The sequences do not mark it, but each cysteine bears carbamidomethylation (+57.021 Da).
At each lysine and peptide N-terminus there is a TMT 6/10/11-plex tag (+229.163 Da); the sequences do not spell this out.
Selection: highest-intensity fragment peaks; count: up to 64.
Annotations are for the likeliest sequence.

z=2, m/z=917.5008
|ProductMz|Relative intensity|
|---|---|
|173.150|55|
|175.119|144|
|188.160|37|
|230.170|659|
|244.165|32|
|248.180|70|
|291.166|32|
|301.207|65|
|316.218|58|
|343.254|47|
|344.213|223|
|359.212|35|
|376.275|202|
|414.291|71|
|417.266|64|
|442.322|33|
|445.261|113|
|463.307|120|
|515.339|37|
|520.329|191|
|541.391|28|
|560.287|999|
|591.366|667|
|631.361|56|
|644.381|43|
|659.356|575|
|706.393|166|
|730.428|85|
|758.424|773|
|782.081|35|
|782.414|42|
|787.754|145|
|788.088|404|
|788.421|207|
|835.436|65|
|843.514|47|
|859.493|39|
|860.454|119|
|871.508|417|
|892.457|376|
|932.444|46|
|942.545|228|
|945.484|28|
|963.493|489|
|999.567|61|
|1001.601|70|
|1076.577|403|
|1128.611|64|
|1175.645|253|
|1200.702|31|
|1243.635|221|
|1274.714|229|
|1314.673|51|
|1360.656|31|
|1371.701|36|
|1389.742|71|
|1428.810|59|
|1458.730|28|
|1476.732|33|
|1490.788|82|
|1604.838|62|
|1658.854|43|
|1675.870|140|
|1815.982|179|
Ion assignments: y1 = 376.275, y2 = 463.307, y3 = 520.329, y4 = 591.366, y5 = 706.393, y6 = 835.436, y7 = 892.457, y8 = 963.493, y9 = 1076.577, y10 = 1175.645, y11 = 1274.714, y12 = 1389.742, y13 = 1490.788, b1 = 344.213, b2 = 445.261, b3 = 560.287, b4 = 659.356, b5 = 758.424, b6 = 871.508, b7 = 942.545, b8 = 999.567, b9 = 1128.611, b10 = 1243.635, b11 = 1314.673, b12 = 1371.701, b13 = 1458.730, y8-H2O = 945.484, a1 = 316.218, a2 = 417.266, a4 = 631.361, a5 = 730.428, a6 = 843.514, cleaved tag = 230.170
Best candidate: NTDVVIAGEDAGSK, 0.99
Mods: only the fixed ones
Elemental formula: C72[13C]8H134N18[15N]2O28
Bond coverage: 13 of 13
Order not shown by the fragments: none

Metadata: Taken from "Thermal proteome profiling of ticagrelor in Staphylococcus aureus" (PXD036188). This one is from Staphylococcus aureus. Conditions of this sample: tmt mix: ticagrelor doses and temperatures (2D thermal proteome profiling). For digestion, trypsin was used. Note that the instrument was Q Exactive.